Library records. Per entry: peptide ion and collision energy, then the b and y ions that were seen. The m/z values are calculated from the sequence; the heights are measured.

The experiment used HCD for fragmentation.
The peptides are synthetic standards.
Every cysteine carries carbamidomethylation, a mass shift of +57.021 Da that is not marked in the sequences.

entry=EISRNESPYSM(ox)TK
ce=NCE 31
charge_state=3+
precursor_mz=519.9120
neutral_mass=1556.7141
#m/e,int (%),Ion
147.113,5,y1
243.134,4,b2
248.160,4,y2
323.149,1,y5^2
365.180,2,b6^2
371.676,79,y6^2
395.196,5,y3
408.696,1,b7^2
415.192,5,y7^2
457.222,1,b8^2
482.228,35,y4
486.267,1,b4
600.310,2,b5
614.785,2,y10^2
645.291,38,y5
658.301,45,y11^2
714.843,4,y12^2
729.353,12,b6
742.344,100,y6
816.385,16,b7
829.376,9,y7

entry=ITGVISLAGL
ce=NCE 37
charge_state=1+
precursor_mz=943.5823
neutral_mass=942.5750
#m/e,int (%),Ion
132.102,11,y1
189.123,15,y2
215.139,69,b2
260.160,17,y3
272.160,100,b3
371.229,85,b4
484.313,7,b5
571.345,11,b6

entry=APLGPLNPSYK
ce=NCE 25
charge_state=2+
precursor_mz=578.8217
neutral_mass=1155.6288
#m/e,int (%),Ion
147.113,6,y1
169.097,28,b2
282.181,22,b3
310.176,3,y2
339.203,26,b4
397.208,1,y3
409.724,10,y7^2
436.255,1,b5
438.235,4,y8^2
494.261,15,y4
494.777,15,y9^2
543.303,100,y10^2
549.340,3,b6
608.304,6,y5
663.382,6,b7
721.388,2,y6
818.441,43,y7
847.467,3,b9
875.462,73,y8
988.546,40,y9
1010.531,4,b10
1085.599,2,y10

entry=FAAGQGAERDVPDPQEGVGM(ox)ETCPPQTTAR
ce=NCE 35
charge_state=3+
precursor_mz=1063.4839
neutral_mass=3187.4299
#m/e,int (%),Ion
175.119,9,y1
219.113,16,b2
246.156,7,y2
290.150,3,b3
337.185,5,y6^2
347.204,9,y3
385.711,23,y7^2
448.251,13,y4
475.230,3,b5
502.233,2,b10^2
576.310,2,y5
673.363,22,y6
770.416,100,y7
863.395,5,b17^2
888.432,5,b9
930.446,27,y8
937.922,6,y17^2
1003.459,33,b10
1031.494,24,y9
1102.528,30,b11
1160.536,16,y10
1199.580,2,b12
1307.572,3,y11
1314.607,66,b13
1364.593,19,y12
1520.683,7,y14
1539.719,6,b15
1668.761,4,b16

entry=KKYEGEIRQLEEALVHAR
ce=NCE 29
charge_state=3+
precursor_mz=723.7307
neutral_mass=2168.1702
#m/e,int (%),Ion
129.102,69,b2^2
175.119,16,y1
246.156,2,y2
257.197,10,b2
383.215,4,y3
420.261,3,b3
482.283,5,y4
502.780,2,b8^2
549.303,2,b4
595.367,3,y5
623.351,1,b10^2
661.370,4,y11^2
666.405,5,y6
687.872,3,b11^2
717.912,14,y12^2
735.367,4,b6
752.394,4,b12^2
782.434,3,y13^2
787.912,2,b13^2
795.447,6,y7
810.944,26,y14^2
844.454,3,b14^2
848.451,2,b7
875.466,31,y15^2
924.490,3,y8
956.997,100,y16^2
1021.045,33,y17^2
1037.574,2,y9
1165.632,2,y10

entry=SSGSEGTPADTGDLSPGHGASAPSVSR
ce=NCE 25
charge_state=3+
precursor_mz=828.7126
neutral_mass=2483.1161
#m/e,int (%),Ion
175.071,1,b2
175.119,1,y1
232.093,1,b3
262.151,1,y2
319.125,3,b4
448.167,4,b5
484.749,1,y10^2
505.189,1,b6
545.304,4,y5
561.786,8,y12^2
605.302,3,y13^2
606.237,7,b7
616.341,1,y6
661.844,3,y14^2
703.373,2,y7
719.358,1,y15^2
747.868,4,y16^2
798.392,6,y17^2
831.432,4,y9
855.906,6,y18^2
891.424,3,y19^2
939.951,100,y20^2
990.474,7,y21^2
1018.985,19,y22^2
1083.506,4,y23^2
1122.565,6,y12
1127.023,1,y24^2
1155.533,2,y25^2
1209.597,2,y13
1322.681,2,y14

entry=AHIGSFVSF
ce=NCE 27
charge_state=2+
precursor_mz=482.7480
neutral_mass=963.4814
#m/e,int (%),Ion
166.086,77,y1
209.103,12,b2
253.118,100,y2
307.158,1,b6^2
322.187,12,b3
352.187,1,y3
356.692,2,b7^2
379.209,4,b4
400.208,7,b8^2
466.241,7,b5
613.309,51,b6
712.378,70,b7
799.410,24,b8